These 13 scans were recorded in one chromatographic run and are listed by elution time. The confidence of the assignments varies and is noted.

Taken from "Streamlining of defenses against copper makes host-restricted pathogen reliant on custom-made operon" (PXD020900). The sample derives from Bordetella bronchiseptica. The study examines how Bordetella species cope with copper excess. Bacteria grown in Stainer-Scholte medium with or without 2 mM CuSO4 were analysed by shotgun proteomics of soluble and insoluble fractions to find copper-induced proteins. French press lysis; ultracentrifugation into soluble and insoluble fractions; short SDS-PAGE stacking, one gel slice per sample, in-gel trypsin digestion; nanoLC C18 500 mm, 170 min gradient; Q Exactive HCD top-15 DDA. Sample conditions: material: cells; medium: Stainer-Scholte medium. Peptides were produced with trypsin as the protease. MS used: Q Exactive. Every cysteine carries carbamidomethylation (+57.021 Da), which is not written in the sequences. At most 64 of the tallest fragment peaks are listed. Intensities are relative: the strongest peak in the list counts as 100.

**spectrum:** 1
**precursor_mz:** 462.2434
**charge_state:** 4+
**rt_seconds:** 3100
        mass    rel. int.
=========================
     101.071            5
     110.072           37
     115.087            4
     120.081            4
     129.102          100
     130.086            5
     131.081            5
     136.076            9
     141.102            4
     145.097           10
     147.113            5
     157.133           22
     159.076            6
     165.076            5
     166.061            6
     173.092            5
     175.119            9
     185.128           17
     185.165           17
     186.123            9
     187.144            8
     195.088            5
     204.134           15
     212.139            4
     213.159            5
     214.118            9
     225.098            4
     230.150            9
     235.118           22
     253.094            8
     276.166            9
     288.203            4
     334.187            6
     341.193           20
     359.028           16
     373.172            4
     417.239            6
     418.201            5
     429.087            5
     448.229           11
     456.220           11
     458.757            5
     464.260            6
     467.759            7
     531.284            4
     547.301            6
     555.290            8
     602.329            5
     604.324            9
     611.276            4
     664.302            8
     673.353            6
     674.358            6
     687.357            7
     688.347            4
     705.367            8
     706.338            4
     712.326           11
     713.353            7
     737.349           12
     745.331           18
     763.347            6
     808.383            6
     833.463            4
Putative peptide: no confident match

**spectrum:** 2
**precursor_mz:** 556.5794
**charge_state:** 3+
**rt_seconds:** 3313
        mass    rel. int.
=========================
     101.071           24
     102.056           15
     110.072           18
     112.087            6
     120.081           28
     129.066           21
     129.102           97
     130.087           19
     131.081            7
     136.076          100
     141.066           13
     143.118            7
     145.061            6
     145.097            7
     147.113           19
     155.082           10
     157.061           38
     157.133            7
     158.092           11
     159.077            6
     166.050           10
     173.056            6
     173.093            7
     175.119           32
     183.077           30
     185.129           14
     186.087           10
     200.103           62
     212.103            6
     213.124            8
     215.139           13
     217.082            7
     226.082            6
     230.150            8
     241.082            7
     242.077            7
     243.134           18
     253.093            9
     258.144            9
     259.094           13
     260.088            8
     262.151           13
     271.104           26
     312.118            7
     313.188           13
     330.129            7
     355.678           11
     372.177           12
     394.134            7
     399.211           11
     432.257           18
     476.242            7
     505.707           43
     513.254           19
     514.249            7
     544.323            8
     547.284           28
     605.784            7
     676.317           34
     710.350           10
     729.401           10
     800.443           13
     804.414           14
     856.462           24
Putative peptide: unassigned

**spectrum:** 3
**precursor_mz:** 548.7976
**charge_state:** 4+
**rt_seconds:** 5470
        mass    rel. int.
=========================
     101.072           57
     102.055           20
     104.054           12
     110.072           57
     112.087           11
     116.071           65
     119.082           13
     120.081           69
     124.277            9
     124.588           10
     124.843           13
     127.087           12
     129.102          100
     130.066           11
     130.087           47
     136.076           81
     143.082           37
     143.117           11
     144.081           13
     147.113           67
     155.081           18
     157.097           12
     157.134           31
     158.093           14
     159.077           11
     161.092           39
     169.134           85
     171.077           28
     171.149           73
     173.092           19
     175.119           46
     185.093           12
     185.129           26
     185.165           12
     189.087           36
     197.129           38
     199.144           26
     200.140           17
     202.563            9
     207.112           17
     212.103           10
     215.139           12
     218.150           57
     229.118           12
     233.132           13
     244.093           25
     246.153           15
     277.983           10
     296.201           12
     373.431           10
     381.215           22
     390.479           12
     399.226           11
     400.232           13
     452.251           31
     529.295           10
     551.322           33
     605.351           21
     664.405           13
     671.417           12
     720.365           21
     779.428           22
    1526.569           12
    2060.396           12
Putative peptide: unassigned

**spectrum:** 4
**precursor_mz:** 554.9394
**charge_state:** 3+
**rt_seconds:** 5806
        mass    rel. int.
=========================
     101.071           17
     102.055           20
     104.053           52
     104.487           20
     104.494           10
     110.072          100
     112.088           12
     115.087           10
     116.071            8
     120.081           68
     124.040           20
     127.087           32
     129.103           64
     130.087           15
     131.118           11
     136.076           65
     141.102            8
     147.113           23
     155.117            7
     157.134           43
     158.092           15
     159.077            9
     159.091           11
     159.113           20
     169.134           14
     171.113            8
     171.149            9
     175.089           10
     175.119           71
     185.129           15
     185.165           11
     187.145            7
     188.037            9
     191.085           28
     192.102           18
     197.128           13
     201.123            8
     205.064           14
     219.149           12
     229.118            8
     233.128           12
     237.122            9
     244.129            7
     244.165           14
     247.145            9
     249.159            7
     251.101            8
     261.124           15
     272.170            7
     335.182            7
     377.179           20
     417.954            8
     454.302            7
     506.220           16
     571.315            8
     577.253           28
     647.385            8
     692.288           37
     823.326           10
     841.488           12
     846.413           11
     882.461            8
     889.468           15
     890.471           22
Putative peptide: VVKEELAAMDAESDR, 0.90
Bond coverage: 6 of 14
Order not fixed by the main ion series: V1-A8, S13-D14
Fragment ions:
* 175.119 = y1
* 377.179 = y3
* 506.220 = y4
* 577.253 = y5
* 692.288 = y6
* 823.326 = y7
* 158.092 = y1-NH3
* 155.117 = b3-H2O++
* 171.149 = a2
* 102.055 = immonium E
* 104.053 = immonium M
* 112.088 = immonium R-NH3

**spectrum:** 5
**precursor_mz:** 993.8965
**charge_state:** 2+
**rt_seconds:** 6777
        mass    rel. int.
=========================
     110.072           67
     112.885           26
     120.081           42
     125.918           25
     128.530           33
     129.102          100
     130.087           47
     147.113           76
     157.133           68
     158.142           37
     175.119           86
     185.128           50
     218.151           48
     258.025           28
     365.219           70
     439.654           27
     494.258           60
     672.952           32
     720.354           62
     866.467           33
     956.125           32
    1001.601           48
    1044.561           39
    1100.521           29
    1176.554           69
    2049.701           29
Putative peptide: unassigned

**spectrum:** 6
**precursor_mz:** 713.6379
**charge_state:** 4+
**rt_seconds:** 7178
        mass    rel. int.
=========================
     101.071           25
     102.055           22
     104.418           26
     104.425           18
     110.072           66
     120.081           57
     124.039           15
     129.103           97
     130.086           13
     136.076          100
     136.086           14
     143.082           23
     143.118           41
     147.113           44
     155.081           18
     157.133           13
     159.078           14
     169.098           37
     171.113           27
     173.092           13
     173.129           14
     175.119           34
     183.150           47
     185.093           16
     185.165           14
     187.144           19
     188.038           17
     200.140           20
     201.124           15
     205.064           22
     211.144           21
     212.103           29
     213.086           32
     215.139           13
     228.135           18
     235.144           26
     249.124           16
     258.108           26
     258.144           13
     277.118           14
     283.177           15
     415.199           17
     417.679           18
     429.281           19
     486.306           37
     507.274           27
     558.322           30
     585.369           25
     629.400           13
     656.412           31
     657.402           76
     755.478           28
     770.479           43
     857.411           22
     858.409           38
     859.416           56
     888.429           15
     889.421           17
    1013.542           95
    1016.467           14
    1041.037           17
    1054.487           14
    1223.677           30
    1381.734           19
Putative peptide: no peptide assigned

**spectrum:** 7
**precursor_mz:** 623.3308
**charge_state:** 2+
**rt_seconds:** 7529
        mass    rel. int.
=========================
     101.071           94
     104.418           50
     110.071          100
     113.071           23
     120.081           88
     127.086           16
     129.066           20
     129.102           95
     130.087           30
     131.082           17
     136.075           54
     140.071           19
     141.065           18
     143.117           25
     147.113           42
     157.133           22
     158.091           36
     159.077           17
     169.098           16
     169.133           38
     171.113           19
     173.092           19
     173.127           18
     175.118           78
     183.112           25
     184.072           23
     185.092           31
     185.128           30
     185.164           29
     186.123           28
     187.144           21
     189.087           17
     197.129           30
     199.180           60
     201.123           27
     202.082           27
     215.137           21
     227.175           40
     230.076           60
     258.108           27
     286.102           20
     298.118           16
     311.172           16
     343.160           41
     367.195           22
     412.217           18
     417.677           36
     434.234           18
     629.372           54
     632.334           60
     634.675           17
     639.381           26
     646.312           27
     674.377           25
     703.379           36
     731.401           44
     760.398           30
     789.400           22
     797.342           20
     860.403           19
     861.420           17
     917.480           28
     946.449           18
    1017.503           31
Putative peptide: LSQWVTVEAGR, 0.90
Bond coverage: 5 of 10
Organism: Bordetella bronchiseptica
Order not fixed by the main ion series: L1-S2, T6-G10
Fragment ions:
* 175.118 = y1
* 632.334 = y6
* 731.401 = y7
* 917.480 = y8
* 201.123 = b2
* 158.091 = y1-NH3
* 183.112 = b2-H2O
* 311.172 = b3-H2O
* 173.127 = a2
* 101.071 = immonium Q

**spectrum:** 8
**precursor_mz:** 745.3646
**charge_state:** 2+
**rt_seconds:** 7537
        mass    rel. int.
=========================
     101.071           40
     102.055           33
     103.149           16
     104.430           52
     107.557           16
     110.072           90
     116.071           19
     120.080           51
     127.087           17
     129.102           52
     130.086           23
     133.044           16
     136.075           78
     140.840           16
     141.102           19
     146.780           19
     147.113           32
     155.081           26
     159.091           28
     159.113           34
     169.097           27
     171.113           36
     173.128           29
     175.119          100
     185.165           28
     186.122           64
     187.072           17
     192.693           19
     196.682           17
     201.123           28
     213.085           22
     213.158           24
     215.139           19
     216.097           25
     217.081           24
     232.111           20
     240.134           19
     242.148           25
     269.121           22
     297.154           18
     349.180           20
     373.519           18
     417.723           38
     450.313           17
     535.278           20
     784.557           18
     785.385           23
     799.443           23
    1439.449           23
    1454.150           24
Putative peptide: no reliable match

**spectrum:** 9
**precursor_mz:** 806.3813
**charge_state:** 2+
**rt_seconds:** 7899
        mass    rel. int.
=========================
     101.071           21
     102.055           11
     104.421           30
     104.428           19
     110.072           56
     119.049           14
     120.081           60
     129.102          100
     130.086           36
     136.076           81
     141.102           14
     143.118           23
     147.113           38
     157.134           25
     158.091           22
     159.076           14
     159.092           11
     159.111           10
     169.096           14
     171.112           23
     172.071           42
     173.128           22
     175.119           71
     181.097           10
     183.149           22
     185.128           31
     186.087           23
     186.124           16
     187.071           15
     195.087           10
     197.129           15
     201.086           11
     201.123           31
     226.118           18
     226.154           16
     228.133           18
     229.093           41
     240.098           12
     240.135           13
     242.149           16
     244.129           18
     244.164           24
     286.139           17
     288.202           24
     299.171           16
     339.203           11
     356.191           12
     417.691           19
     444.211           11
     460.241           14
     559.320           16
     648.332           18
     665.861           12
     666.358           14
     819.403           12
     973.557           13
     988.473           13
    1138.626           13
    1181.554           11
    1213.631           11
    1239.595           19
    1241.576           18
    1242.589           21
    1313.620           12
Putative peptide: none found

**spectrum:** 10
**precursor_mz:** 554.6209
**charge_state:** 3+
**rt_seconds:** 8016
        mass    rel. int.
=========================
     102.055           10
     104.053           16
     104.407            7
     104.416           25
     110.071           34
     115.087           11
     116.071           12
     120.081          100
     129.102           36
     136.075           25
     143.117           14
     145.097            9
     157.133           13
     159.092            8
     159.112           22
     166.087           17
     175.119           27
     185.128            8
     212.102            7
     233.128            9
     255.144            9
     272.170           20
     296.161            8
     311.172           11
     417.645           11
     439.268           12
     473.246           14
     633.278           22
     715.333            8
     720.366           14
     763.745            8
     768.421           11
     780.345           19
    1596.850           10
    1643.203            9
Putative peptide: no confident match

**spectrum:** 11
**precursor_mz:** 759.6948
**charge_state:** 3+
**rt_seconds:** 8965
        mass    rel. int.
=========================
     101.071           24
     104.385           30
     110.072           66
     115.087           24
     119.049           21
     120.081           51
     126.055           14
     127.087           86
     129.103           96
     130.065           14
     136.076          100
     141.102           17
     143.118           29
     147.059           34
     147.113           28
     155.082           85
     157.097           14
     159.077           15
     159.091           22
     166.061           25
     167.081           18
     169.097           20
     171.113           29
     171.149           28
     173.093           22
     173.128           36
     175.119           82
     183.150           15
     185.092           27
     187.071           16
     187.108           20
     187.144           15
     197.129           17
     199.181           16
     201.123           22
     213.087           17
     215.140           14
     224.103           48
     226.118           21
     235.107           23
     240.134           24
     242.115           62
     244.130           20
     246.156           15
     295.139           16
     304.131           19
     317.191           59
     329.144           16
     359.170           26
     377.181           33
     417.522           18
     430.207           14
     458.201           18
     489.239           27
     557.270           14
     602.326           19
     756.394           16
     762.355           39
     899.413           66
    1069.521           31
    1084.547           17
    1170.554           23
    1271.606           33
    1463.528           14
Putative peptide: no peptide assigned

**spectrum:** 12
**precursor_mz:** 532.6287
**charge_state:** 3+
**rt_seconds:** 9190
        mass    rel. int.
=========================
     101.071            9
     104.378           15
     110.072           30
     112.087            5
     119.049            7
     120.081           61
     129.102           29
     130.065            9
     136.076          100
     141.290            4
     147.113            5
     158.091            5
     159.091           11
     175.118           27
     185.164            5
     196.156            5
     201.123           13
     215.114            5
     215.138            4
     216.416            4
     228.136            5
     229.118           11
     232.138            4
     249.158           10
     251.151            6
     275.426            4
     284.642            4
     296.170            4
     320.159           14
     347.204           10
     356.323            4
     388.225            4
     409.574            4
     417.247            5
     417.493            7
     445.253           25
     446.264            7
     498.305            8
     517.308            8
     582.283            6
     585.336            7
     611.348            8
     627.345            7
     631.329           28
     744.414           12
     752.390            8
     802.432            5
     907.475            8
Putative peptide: LHTETLGVLDAVATR, 0.90
Bond coverage: 7 of 14
Organism: Bordetella bronchiseptica
Order not fixed by the main ion series: L1-H2, T3-T5, L6-G7, V8-D10, A13-T14
Fragment ions:
* 175.118 = y1
* 347.204 = y3
* 446.264 = y4
* 517.308 = y5
* 251.151 = b2
* 582.283 = b5
* 752.390 = b7
* 158.091 = y1-NH3
* 110.072 = immonium H
* 112.087 = immonium R-NH3
Probable co-eluting peptide: GVYLWGGVGR (2+), giving y2 232.138, b3 320.159, y5 445.253, y6 631.329, y7 744.414, y8 907.475

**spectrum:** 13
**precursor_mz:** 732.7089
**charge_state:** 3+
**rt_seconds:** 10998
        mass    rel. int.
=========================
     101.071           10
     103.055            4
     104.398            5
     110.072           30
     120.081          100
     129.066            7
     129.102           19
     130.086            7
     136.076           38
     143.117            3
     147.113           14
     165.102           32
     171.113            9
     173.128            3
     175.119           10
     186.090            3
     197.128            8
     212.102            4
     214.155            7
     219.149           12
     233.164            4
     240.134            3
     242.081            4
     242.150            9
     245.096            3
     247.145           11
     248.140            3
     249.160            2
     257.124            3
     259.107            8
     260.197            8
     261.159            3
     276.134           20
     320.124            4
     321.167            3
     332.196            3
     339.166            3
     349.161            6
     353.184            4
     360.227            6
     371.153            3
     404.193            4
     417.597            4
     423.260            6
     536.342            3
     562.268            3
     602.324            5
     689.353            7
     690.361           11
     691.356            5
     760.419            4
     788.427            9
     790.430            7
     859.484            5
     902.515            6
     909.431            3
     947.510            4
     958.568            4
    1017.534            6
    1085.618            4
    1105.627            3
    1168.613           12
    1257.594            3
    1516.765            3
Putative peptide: FQQLYPNHPGTDYVLYLK, 0.90
Bond coverage: 8 of 17
Organism: Bordetella bronchiseptica
Order not fixed by the main ion series: F1-Q2, L4-Y5, P6-H8, P9-V14
Fragment ions:
* 147.113 = y1
* 260.197 = y2
* 423.260 = y3
* 536.342 = y4
* 1168.613 = y10
* 1516.765 = y13
* 276.134 = b2
* 404.193 = b3
* 129.102 = y1-H2O
* 130.086 = y1-NH3
* 259.107 = b2-NH3
* 248.140 = a2
* 212.102 = int(PN)
* 257.124 = int(QQ)
* 349.161 = int(PNH)
* 371.153 = int(PGTD)
* 101.071 = immonium Q
* 110.072 = immonium H
* 120.081 = immonium F
* 136.076 = immonium Y
Probable co-eluting peptide: LGAGFDIVSGGELAR (2+), giving b2 171.113, y1 175.119, b3 242.150, y6 602.324, y7 689.353, y8 788.427